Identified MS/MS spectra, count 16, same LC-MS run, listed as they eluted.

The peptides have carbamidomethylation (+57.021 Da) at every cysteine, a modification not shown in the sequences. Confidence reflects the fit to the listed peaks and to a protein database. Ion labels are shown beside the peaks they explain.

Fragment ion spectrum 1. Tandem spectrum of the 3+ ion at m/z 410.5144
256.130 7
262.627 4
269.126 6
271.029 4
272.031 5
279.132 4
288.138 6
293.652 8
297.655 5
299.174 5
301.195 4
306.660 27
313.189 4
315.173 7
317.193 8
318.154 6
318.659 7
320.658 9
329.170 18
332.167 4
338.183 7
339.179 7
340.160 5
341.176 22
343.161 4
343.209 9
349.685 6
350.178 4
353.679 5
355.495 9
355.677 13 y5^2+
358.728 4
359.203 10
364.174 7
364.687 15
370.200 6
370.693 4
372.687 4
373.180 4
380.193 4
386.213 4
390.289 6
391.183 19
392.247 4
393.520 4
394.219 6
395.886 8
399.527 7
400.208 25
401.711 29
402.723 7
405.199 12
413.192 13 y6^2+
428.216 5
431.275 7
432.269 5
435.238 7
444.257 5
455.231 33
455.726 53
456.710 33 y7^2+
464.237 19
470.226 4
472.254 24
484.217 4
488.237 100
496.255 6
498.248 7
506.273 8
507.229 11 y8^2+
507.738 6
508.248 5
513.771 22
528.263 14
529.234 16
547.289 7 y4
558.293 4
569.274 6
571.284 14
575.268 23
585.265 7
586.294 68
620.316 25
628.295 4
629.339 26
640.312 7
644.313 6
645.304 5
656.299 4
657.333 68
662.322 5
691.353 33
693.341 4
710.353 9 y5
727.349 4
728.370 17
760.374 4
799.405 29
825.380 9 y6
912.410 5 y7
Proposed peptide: ESTSDYDREK [highly likely, 90%]
Molecular formula: C49H76N14O23
Calculated mass: 1228.5208 Da
Explained intensity: 8%
Bonds covered: 5 of 9

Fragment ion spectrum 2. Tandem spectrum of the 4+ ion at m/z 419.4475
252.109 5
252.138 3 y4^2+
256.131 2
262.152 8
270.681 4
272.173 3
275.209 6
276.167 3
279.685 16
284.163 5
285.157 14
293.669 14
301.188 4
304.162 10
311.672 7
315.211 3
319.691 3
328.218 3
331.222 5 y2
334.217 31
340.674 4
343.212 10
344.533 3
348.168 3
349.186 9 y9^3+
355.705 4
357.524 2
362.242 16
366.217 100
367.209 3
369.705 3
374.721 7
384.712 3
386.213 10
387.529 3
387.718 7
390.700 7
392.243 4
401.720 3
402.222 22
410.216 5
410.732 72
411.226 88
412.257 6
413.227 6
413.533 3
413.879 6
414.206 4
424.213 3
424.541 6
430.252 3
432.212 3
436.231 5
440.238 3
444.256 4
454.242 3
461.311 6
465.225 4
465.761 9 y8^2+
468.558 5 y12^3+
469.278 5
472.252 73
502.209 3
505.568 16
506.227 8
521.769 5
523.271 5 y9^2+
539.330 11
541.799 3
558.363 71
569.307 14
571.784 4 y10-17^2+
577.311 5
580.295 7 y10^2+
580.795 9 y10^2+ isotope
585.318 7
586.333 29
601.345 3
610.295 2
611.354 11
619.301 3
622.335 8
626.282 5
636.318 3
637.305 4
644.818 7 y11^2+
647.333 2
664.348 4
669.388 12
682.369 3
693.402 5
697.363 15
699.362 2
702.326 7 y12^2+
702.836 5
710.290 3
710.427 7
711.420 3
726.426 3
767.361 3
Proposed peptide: AAEDENDAKVEGDRR [highly likely, 90%]
Molecular formula: C65H107N23O29
Calculated mass: 1673.7605 Da
Explained intensity: 7%
Bonds covered: 7 of 14

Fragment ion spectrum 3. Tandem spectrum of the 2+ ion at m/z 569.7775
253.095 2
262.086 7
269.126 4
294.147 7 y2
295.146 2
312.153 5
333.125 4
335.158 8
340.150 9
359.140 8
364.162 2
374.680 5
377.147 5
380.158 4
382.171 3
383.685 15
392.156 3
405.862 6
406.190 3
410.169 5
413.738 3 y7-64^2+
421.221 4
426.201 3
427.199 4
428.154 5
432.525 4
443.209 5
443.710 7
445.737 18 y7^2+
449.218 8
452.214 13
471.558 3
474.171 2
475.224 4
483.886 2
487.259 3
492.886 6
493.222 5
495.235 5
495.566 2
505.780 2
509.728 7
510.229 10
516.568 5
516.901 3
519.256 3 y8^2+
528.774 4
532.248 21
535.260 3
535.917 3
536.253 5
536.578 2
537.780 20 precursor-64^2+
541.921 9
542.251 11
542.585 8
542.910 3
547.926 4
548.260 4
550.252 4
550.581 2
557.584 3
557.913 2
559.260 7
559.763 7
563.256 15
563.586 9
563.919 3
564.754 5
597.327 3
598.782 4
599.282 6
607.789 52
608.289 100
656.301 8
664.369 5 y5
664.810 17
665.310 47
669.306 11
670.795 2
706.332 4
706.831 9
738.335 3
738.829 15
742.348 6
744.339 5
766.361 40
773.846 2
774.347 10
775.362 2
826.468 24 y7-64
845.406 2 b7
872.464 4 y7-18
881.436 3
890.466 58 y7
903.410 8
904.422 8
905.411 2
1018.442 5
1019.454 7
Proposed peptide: TM[Oxidation]PEKLEM[Oxidation]K [highly likely, 90%]
Molecular formula: C47H83N11O17S2
Calculated mass: 1137.5410 Da
Explained intensity: 17%
Bonds covered: 4 of 8
Probable co-eluting peptide: GTAM[Oxidation]NPVDHPHGGGEGR/3 at m/z 568.92, with b4 at 377.15 | y5 at 475.22 | y6 at 532.25 | y7 at 669.31 | y8 at 766.36 | y10 at 1018.44

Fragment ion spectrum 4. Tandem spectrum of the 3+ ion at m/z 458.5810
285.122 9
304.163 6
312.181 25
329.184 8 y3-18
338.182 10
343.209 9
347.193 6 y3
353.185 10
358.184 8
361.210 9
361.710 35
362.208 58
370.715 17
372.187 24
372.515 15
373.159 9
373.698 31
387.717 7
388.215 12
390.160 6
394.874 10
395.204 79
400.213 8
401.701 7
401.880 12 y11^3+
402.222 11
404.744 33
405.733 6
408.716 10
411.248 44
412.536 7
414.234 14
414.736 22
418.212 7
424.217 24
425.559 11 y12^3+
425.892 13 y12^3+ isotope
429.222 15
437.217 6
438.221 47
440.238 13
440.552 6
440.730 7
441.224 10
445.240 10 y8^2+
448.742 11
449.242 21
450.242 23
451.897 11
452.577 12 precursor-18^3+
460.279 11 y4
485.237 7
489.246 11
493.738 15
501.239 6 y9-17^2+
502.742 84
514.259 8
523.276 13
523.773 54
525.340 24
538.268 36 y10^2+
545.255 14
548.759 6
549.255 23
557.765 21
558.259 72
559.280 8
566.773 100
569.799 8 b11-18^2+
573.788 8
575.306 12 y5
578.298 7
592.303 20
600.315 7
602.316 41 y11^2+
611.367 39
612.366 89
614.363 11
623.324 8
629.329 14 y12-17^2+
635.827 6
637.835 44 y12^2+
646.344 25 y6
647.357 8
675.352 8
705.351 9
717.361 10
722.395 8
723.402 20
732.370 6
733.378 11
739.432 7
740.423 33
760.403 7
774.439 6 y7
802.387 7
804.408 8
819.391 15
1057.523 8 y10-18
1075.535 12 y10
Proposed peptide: VAKGEDKADIEAK [highly likely, 90%]
Molecular formula: C58H100N16O22
Calculated mass: 1372.7198 Da
Explained intensity: 16%
Bonds covered: 9 of 12

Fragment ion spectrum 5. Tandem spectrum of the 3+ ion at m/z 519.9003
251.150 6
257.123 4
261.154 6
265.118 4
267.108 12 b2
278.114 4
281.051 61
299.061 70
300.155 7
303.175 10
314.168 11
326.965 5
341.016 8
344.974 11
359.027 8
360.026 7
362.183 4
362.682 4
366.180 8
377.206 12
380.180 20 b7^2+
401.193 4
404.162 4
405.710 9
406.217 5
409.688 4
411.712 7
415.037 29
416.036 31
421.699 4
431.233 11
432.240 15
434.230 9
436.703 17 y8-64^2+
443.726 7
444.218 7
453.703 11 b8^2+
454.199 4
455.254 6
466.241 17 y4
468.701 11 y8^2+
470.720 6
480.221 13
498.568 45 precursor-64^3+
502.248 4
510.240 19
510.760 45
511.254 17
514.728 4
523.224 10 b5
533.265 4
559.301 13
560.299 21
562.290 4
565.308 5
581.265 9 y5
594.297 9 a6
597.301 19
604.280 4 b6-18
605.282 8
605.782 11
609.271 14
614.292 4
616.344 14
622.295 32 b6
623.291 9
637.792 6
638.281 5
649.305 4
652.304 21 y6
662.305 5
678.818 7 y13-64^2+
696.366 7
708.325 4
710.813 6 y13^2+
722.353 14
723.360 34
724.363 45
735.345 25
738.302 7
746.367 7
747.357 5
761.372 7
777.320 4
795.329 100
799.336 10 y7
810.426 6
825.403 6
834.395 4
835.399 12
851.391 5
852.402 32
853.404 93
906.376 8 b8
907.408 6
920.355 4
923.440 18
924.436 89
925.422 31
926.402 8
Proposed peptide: HEQGAVHM[Oxidation]ADGYAR [highly likely, 90%]
Molecular formula: C64H96N22O22S
Calculated mass: 1556.6790 Da
Explained intensity: 17%
Bonds covered: 8 of 13

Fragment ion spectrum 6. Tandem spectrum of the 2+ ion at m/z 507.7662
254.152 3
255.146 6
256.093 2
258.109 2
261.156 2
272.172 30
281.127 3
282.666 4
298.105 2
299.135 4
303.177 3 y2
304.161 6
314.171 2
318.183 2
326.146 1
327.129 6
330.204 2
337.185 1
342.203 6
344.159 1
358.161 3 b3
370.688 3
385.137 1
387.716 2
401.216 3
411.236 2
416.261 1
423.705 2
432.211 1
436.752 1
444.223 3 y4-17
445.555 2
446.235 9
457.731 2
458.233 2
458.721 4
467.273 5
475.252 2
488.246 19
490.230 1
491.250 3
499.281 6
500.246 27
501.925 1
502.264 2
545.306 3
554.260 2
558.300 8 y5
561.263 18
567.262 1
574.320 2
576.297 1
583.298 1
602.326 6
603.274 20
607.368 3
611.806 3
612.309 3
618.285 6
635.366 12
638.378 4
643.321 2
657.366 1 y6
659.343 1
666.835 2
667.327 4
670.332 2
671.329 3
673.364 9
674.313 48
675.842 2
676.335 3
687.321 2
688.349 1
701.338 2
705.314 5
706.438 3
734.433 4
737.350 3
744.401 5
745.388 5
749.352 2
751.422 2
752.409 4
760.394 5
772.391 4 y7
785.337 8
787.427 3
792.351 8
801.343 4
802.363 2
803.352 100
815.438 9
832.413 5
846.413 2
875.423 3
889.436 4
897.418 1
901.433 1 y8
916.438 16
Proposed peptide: IEDVPASQR [highly likely, 90%]
Molecular formula: C42H71N13O16
Calculated mass: 1013.5142 Da
Explained intensity: 4%
Bonds covered: 5 of 8
Probable co-eluting peptide: VLEADSEPR/2 at m/z 508.26, with y2 at 272.17 | b3 at 342.20 | y3 at 401.22 | y4 at 488.25 | y5 at 603.27 | y6 at 674.31 | y7 at 803.35 | y8 at 916.44

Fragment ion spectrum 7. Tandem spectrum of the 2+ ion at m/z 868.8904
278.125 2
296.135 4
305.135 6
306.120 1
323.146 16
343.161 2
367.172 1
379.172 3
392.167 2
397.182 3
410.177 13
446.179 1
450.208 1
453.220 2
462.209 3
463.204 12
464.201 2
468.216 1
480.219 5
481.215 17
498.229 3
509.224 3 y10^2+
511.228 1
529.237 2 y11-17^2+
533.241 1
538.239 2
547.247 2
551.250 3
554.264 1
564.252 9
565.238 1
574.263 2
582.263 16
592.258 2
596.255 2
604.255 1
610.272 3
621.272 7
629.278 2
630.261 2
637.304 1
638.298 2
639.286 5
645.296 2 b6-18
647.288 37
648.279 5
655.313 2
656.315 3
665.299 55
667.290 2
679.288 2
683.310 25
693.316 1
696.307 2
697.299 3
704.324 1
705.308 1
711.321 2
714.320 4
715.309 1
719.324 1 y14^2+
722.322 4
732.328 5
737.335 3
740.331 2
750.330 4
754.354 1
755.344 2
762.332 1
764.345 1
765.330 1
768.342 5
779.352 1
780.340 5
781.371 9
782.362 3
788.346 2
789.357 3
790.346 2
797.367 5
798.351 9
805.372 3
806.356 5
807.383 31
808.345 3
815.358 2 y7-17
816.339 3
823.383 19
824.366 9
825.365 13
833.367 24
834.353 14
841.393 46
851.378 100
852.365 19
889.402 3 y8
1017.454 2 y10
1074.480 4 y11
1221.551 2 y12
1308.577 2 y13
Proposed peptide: ELGESFGGAGEETNSPR [highly likely, 90%]
Molecular formula: C71H109N21O30
Calculated mass: 1735.7649 Da
Explained intensity: 3%
Bonds covered: 6 of 16

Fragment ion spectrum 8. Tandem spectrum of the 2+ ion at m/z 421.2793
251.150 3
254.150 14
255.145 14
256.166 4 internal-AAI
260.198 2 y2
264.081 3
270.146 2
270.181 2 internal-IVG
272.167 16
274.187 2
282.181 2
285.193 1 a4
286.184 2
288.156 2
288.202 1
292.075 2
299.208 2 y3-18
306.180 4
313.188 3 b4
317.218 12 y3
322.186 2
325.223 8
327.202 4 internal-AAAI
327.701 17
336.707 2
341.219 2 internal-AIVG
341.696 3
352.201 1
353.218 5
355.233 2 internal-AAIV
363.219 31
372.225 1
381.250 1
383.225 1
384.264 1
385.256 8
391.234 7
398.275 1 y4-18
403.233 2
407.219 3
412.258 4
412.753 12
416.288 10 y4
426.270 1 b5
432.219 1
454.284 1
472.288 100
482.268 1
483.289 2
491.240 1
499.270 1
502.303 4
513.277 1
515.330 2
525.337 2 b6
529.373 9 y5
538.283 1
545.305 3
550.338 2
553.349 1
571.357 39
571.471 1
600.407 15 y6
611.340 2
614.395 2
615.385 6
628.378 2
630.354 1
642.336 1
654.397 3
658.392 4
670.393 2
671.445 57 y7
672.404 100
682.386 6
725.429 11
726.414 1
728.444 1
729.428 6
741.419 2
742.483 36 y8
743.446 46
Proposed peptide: VAAAIVGLK [almost certain, 99%]
Molecular formula: C39H72N10O10
Calculated mass: 840.5433 Da
Explained intensity: 24%
Bonds covered: 7 of 8

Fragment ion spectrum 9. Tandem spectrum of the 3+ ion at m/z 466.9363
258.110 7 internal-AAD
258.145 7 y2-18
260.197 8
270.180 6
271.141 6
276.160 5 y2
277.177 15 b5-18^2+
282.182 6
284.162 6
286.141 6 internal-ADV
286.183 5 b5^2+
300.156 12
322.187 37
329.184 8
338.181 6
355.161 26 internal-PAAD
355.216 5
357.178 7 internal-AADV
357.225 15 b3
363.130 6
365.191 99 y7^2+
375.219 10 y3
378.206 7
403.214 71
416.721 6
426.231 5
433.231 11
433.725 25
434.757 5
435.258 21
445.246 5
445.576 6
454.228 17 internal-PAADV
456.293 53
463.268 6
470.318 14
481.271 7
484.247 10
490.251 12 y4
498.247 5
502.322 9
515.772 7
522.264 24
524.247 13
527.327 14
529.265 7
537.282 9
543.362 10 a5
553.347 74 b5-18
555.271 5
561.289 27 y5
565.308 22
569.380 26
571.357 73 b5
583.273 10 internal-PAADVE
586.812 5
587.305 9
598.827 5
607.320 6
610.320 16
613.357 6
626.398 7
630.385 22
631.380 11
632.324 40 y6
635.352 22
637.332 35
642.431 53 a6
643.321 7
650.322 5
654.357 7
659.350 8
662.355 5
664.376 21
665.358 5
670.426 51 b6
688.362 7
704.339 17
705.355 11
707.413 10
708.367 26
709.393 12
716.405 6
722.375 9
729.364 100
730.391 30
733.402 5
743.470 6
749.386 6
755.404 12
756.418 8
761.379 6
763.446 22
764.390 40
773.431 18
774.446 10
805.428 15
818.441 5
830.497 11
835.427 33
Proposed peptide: RVTITVPAADVEK [almost certain, 99%]
Molecular formula: C61H107N17O20
Calculated mass: 1397.7878 Da
Explained intensity: 34%
Bonds covered: 8 of 12
Probable co-eluting peptide: AVVVYLNR/2 at m/z 467.28, with b3 at 270.18 | y4 at 565.31 | y5 at 664.38 | y6 at 763.45

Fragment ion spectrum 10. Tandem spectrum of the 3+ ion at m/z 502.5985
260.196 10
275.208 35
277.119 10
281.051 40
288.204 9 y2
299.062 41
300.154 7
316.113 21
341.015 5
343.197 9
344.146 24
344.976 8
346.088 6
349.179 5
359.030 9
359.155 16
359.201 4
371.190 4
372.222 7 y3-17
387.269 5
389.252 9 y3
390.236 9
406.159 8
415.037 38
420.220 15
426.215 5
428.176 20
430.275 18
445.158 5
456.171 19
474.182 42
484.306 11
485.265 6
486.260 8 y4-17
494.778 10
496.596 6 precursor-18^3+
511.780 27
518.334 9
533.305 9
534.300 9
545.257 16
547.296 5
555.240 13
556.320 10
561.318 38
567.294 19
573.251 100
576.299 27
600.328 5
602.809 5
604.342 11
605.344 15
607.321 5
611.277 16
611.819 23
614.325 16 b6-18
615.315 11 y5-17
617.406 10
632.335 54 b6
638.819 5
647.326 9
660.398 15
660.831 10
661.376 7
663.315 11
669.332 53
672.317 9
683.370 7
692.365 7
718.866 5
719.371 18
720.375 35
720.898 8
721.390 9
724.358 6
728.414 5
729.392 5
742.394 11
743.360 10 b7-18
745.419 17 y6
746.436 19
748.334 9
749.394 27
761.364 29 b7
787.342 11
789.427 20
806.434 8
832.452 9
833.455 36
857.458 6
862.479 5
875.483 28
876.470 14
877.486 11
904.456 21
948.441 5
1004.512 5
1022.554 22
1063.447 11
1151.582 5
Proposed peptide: SKLTDSEIENTLR [highly likely, 90%]
Molecular formula: C62H108N18O25
Calculated mass: 1504.7733 Da
Explained intensity: 12%
Bonds covered: 4 of 12
Probable co-eluting peptide: AVLDALASSR/2 at m/z 501.78, with y4 at 420.22 | y5 at 533.31 | y6 at 604.34 | y7 at 719.37 | y8 at 832.45

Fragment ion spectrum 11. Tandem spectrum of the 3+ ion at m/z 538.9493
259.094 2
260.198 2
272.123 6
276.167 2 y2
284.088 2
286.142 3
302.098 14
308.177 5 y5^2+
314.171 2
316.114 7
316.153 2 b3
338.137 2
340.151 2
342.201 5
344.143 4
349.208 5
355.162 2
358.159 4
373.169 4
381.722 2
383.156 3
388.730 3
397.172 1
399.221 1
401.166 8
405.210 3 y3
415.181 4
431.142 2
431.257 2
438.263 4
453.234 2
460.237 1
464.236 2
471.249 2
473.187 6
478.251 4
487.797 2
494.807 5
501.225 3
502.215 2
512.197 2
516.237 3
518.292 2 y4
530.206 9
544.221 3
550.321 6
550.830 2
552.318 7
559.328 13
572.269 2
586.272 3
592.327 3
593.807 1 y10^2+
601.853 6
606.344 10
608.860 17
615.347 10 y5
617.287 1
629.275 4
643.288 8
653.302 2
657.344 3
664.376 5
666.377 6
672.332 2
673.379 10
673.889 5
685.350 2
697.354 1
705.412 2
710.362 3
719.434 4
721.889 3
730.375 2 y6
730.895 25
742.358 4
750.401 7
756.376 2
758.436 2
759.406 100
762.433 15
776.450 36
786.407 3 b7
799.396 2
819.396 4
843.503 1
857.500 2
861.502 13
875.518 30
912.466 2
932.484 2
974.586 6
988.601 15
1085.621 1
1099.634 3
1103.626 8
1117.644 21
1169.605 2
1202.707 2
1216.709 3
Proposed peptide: SDILKNDVDPIETR [highly likely, 90%]
Molecular formula: C68H115N19O26
Calculated mass: 1613.8261 Da
Explained intensity: 5%
Bonds covered: 8 of 13
Probable co-eluting peptide: VGEEVEIVGIKDTTK/3 at m/z 539.63, with b3 at 286.14 | y3 at 349.21 | b4 at 415.18 | y4 at 464.24 | y5 at 592.33 | y6 at 705.41 | b7 at 756.38 | y7 at 762.43 | y8 at 861.50 | b9 at 912.47 | y9 at 974.59 | y10 at 1103.63 | y11 at 1202.71

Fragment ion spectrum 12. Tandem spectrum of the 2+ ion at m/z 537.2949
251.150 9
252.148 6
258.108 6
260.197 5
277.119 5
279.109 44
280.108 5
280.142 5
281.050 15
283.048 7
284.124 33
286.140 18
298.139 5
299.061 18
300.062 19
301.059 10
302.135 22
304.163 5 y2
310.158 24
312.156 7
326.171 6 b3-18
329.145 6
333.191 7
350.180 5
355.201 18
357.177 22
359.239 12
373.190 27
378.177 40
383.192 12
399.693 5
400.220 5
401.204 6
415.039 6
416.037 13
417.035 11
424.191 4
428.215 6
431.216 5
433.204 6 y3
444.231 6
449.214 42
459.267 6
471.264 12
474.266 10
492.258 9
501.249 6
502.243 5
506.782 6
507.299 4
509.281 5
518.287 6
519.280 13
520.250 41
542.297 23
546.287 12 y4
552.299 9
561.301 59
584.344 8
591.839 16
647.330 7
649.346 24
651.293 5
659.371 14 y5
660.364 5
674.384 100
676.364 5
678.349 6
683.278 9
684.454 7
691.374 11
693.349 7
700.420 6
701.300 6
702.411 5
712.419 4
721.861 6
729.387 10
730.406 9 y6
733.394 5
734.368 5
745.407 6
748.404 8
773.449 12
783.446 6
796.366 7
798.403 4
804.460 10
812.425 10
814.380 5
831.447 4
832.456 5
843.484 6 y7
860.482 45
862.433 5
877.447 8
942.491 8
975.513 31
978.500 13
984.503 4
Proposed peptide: ETLALIEER [highly likely, 90%]
Molecular formula: C46H80N12O17
Calculated mass: 1072.5764 Da
Explained intensity: 5%
Bonds covered: 6 of 8

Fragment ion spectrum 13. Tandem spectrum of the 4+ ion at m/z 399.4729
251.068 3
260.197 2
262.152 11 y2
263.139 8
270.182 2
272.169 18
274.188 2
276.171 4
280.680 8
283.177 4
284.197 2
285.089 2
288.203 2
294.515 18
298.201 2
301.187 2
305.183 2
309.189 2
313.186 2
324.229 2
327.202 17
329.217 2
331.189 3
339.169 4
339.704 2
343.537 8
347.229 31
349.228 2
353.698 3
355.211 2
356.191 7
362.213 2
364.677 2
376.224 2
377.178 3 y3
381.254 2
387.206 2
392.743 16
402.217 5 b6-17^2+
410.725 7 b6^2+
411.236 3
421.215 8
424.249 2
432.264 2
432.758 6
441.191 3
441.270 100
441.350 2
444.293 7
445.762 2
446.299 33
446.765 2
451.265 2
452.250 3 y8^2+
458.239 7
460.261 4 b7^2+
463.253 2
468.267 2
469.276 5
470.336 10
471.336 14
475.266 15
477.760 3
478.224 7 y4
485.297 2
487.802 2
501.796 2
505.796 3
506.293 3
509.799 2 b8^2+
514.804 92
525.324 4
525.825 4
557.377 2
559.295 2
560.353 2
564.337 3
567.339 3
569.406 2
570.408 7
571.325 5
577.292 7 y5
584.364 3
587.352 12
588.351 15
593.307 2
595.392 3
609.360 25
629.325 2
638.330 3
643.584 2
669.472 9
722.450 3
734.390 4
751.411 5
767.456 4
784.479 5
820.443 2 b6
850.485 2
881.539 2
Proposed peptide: KRPFYQVVVTDSR [highly likely, 90%]
Molecular formula: C72H115N21O20
Calculated mass: 1593.8627 Da
Explained intensity: 7%
Bonds covered: 7 of 12
Probable co-eluting peptide: FKAQIYVLSK/3 at m/z 399.57, with b2 at 276.17 | y3 at 347.23 | y4 at 446.30 | b4 at 475.27 | b5 at 588.35 | y5 at 609.36 | y6 at 722.45 | b6 at 751.41 | b7 at 850.49

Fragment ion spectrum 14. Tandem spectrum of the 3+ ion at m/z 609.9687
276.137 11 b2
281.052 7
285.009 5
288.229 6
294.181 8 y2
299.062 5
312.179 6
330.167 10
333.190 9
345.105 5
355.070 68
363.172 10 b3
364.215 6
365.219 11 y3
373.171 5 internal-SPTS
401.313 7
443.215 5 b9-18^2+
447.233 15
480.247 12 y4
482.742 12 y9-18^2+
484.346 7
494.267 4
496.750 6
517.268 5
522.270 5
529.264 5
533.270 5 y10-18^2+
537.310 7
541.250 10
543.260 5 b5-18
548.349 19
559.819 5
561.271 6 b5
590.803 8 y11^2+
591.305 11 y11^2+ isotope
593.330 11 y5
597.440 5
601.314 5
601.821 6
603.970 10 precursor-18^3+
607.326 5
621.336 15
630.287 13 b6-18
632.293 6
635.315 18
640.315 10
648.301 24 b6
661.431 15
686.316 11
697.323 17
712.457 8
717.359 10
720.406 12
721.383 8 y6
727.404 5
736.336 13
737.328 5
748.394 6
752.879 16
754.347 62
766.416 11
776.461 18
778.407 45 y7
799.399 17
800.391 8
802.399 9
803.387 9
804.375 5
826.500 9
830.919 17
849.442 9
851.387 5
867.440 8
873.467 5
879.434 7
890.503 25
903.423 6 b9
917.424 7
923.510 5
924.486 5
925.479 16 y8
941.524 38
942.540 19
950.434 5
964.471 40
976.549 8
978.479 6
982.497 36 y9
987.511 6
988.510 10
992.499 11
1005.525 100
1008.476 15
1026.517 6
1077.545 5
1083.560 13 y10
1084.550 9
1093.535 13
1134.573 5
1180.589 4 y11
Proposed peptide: M[Oxidation]KSPTSPTGFGQLDAFK [almost certain, 99%]
Molecular formula: C81H126N20O26S
Calculated mass: 1826.8873 Da
Explained intensity: 24%
Bonds covered: 13 of 16

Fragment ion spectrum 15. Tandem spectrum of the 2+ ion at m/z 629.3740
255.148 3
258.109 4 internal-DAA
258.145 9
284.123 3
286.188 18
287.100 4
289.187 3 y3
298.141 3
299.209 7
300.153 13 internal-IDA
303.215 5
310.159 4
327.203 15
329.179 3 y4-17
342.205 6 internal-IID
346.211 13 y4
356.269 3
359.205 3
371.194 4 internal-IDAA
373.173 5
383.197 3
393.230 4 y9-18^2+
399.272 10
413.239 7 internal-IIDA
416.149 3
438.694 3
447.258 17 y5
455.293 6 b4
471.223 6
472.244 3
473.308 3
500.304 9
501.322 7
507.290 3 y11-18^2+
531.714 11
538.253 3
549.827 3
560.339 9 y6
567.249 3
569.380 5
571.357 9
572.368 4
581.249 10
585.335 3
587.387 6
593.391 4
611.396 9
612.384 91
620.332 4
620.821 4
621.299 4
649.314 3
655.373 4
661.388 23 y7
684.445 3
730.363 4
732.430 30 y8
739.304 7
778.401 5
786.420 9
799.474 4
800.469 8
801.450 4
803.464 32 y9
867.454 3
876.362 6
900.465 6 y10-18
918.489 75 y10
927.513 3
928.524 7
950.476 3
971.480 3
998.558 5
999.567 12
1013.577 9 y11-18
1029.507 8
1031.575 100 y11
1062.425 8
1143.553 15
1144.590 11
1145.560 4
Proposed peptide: LIIDAATLTGAAK [almost certain, 99%]
Molecular formula: C56H100N14O18
Calculated mass: 1256.7340 Da
Explained intensity: 46%
Bonds covered: 9 of 12

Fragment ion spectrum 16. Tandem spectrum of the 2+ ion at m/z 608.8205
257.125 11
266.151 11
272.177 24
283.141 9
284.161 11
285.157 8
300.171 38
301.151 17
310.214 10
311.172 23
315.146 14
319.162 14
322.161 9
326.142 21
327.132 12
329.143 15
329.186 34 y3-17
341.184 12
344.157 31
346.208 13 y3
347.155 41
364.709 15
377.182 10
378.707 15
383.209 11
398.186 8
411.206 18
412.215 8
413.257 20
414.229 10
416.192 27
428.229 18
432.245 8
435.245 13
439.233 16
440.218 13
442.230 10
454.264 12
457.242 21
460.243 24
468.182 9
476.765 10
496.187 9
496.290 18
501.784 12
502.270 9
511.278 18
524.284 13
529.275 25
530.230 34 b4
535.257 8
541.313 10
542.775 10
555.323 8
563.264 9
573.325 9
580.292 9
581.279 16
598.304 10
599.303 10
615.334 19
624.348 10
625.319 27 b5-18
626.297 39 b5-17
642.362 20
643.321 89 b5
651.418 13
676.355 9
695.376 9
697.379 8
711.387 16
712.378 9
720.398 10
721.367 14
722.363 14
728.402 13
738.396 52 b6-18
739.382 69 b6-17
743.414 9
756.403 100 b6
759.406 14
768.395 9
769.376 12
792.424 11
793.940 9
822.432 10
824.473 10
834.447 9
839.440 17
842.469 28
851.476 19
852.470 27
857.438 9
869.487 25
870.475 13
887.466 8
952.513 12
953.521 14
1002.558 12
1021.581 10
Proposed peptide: QLCQIIDAQK [highly likely, 85%] or another sequence or form [less likely, 15%]
Molecular formula: C51H89N15O17S
Calculated mass: 1215.6282 Da
Explained intensity: 26%
Bonds covered: 4 of 9

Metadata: Digest: trypsin. Instrument: Orbitrap Exploris 480; fragmentation: HCD.